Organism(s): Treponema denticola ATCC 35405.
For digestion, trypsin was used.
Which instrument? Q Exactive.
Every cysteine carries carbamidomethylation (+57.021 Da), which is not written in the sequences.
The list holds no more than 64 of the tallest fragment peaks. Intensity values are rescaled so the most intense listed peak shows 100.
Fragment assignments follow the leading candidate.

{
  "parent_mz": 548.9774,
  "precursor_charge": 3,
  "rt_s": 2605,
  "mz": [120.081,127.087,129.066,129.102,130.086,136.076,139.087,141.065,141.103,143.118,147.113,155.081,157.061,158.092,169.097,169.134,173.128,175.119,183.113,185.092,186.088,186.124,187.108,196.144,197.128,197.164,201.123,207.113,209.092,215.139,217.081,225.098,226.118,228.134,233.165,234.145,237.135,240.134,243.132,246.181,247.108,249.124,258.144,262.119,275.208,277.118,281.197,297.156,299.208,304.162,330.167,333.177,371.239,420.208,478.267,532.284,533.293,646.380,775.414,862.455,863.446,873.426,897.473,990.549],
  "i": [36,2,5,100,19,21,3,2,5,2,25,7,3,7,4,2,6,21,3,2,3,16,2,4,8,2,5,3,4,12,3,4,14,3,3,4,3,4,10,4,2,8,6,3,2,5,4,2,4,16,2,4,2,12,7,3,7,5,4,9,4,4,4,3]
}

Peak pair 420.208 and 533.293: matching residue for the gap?
For a gap of 113.085, the match is leucine or isoleucine (L/I), with residue mass 113.084.

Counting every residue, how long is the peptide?
15 residues.

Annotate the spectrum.
y1 +K = 147.11 | y3 +GE = 333.18 | y4 +S = 420.21 | y5 +L = 533.29 | y6 +L = 646.38 | y7 +E = 775.41 | y8 +S = 862.46 | y9 +K = 990.55 | b2 +GK = 186.12 | b3 +I = 299.21 | y1-H2O = 129.10 | y1-NH3 = 130.09 | y2-H2O = 258.14 | b2-NH3 = 169.10 | b3-H2O = 281.20 | b3-H2O^2+ = 141.10 | internal SEL = 330.17

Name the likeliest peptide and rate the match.
GKIEINKSELLSGEK
Estimated confidence: 0.99
Other contenders: -

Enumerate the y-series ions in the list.
y1, y3, y4, y5, y6, y7, y8 and y9.

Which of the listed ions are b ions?
b2 and b3.